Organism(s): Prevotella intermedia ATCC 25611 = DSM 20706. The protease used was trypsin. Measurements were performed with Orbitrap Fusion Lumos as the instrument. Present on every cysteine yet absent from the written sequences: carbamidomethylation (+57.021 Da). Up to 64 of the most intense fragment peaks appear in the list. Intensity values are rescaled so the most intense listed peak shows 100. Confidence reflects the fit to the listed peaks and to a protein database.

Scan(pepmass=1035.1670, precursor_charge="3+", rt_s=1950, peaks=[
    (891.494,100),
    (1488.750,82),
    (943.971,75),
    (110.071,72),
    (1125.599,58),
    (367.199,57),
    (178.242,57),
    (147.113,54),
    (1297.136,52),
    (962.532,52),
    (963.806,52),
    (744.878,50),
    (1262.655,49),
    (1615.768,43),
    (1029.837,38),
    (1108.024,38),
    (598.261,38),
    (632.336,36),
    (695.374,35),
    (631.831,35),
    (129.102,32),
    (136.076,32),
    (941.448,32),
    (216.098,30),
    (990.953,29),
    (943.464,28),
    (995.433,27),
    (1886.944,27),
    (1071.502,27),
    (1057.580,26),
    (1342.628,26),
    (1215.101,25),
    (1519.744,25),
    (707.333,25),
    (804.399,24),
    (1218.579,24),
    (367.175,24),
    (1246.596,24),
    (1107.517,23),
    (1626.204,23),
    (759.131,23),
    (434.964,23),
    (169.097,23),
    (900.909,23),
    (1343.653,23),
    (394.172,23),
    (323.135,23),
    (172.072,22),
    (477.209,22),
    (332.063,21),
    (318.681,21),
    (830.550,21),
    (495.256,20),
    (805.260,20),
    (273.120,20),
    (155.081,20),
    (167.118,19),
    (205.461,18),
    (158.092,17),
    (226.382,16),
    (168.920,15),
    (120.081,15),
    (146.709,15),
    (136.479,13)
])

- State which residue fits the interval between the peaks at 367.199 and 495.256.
  Spacing 128.057 -> glutamine (Q), residue mass 128.059.

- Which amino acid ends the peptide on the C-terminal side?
  Residue: lysine (K).

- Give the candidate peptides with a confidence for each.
  1. TNGPAAYSKDNVPYHPEHYAPVSLQGYK (99%)

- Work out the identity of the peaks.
  * 147.113 = y1
* 367.199 = y3
* 495.256 = y4
* 695.374 = y6
* 891.494 = y8
* 962.532 = y9
* 1125.599 = y10
* 1262.655 = y11
* 631.831 = y11^2+
* 1488.750 = y13
* 744.878 = y13^2+
* 943.464 = y16^2+
* 1215.101 = y21^2+
* 216.098 = b2
* 273.120 = b3
* 1218.579 = b12
* 129.102 = y1-H2O
* 804.399 = y14-H2O^2+
* 155.081 = int(GP)
* 169.097 = int(PA)
* 172.072 = int(NG)
* 598.261 = int(PEHYA)
* 110.071 = immonium H
* 136.076 = immonium Y
* 632.336 = y11^2+ 13C

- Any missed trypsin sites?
  1 left uncut: after K9.

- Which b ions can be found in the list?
  b2, b3 and b12.